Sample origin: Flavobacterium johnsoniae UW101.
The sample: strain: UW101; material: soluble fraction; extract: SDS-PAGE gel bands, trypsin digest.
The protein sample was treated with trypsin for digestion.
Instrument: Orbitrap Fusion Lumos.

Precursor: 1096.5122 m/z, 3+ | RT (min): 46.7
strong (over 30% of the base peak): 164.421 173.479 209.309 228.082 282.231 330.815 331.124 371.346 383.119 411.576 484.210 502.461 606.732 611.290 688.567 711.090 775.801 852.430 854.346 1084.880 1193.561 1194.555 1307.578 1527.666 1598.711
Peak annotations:
  611.290 y4+
  852.430 y7+ +AVA
  1193.561 y10+ +PED
  1307.578 y11+ +N
  1527.666 y13+ +GY
  1598.711 y14+ +A
  331.124 b3+ +SNE
  1194.555 y10+ M+1
Call: SNESEADKIGLTLM[Oxidation]AIAGYNPEDAVAFW[Oxidation]SR
Conf.: 0.35
Lower-ranked matches: other [0.65]